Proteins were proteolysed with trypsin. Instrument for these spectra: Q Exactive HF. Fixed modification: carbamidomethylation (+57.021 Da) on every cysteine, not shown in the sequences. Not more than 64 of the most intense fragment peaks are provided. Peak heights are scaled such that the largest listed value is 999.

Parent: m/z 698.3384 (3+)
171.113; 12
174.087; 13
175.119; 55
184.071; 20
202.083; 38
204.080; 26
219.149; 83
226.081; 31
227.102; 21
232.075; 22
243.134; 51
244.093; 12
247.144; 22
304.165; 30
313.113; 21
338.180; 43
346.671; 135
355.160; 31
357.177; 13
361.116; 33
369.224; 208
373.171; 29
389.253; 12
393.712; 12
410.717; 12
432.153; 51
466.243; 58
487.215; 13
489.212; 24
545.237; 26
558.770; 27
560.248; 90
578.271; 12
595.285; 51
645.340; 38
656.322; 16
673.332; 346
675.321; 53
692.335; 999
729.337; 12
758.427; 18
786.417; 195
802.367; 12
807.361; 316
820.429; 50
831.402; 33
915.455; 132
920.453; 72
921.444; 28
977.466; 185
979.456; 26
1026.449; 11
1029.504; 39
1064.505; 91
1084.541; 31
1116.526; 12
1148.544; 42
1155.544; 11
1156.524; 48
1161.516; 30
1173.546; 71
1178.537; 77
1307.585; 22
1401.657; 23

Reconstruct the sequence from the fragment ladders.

With m/z 698.3384 and charge 3+, the precursor has a neutral mass of 2091.993 Da.

We read the y series from the C-terminus, starting from water plus a proton (19.018):
y1 175.119: +156.101 = R
y2 338.180: +163.061 = Y
y3 466.243: +128.063 = Q
y4 595.285: +129.042 = E
y5 692.335: +97.050 = P
y6 807.361: +115.026 = D
y7 920.453: +113.092 = L/I
y8 977.466: +57.013 = G
y9 1064.505: +87.039 = S
y10 1178.537: +114.032 = N
y11 1307.585: +129.048 = E
From the end of the y ladder to the whole peptide (MH+): 785.42 = unidentified residues

With a proton (1.007) as the starting point, the b ladder from the N-terminus reads:
b 489.212: +488.205 = unidentified residues
b 560.248: +71.036 = A
b 673.332: +113.084 = L/I
b 786.417: +113.085 = L/I
b 915.455: +129.038 = E
b 1029.504: +114.049 = N
b 1116.526: +87.022 = S
b 1173.546: +57.020 = G
b 1401.657: +228.111 = a gap (could be D + L/I, or E + V, or M + P, in either order)

Result: [gap 488.205]ALLENSGLDPEQYR, incomplete where a mass is shown. Read L as L or I.

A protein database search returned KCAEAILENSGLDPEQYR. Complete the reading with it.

488.205 Da is KC[Carbamidomethyl]AE, whose residues add up to 488.205.
Calculated mass 2091.990 Da; observed 2091.993 Da.

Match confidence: near certain
Marked peaks:
692.335  y5
673.332  b6
807.361  y6
786.417  b7
977.466  y8
346.671  y5++
915.455  b8
1064.505  y9
560.248  b5
1178.537  y10
920.453  y7
1173.546  b11
466.243  y3
175.119  y1
432.153  internal CAEA
595.285  y4
243.134  internal LE
1156.524  b11-NH3
338.180  y2
1029.504  b9
645.340  a6
202.083  internal NS
361.116  internal CAE
226.081  internal EN-H2O
355.160  internal PEQ
1161.516  y10-NH3
373.171  internal SGLD
558.770  b10++
204.080  internal CA-CO
489.212  b4
1401.657  b13
232.075  internal CA
1307.585  y11
227.102  internal PE
184.071  internal NS-H2O
758.427  a7
357.177  internal LEN
174.087  internal NS-CO
171.113  internal GL
393.712  b7++
1116.526  b10
244.093  internal EN
578.271  b11-H2O++
1155.544  b11-H2O
Probably mixed in: FVGLM[Oxidation]SM[Oxidation]IDPPR, charge 2, m/z 697.84; its peaks: b2 247.144, b3 304.165, y3 369.224, y7 831.402, y10 1148.544